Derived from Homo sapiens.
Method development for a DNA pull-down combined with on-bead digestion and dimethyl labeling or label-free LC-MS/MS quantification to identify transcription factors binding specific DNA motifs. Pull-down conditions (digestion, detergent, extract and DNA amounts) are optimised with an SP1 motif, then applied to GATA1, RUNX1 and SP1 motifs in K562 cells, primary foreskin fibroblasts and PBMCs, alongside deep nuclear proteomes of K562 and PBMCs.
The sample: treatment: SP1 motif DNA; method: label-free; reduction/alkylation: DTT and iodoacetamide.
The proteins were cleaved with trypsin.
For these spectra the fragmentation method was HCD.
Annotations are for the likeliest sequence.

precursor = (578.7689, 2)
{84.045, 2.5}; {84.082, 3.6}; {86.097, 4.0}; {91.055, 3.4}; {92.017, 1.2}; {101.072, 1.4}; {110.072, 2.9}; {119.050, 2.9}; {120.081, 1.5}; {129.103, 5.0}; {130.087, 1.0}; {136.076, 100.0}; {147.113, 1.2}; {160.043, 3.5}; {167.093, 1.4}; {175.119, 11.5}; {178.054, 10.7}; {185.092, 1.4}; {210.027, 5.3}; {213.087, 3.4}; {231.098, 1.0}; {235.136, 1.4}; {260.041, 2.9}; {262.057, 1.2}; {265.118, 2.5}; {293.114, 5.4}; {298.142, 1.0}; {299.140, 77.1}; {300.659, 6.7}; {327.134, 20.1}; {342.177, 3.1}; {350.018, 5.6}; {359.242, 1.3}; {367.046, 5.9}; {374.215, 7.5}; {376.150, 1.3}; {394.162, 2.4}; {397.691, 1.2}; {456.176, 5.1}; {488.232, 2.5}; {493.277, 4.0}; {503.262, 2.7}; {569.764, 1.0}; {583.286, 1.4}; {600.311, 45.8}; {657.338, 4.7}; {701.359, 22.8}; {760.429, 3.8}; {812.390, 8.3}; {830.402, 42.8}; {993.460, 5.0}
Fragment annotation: [(175.119, "y1"), (374.215, "y3"), (503.262, "y4"), (600.311, "y5"), (300.659, "y5 2+"), (701.359, "y6"), (830.402, "y7"), (993.460, "y8"), (327.134, "b2"), (456.176, "b3"), (583.286, "y5-NH3"), (342.177, "y6-H2O 2+"), (812.390, "y7-H2O"), (488.232, "y8-H2O 2+"), (299.140, "a2"), (569.764, "parent-H2O 2+"), (213.087, "int ET-H2O"), (231.098, "int ET"), (265.118, "int YE-CO"), (293.114, "int YE"), (298.142, "int PEA"), (376.150, "int YET-H2O"), (394.162, "int YET"), (84.045, "imm(E-H2O)"), (101.072, "imm(Q)"), (136.076, "imm(Y)")]
Top candidate: YYETPEAQR
Confidence: 0.99
Modifications: none
Formula: C51H73N13O18
Theoretical neutral mass: 1155.5197 Da
Mass error: +3.1 ppm
Matched intensity: 83%
Protein match: Lysine-specific demethylase 2B (KDM2B, Q8NHM5)
Residues: 159-167
Species: Homo sapiens
Observed mass: 1155.523 Da
Order taken from the database: A7-Q8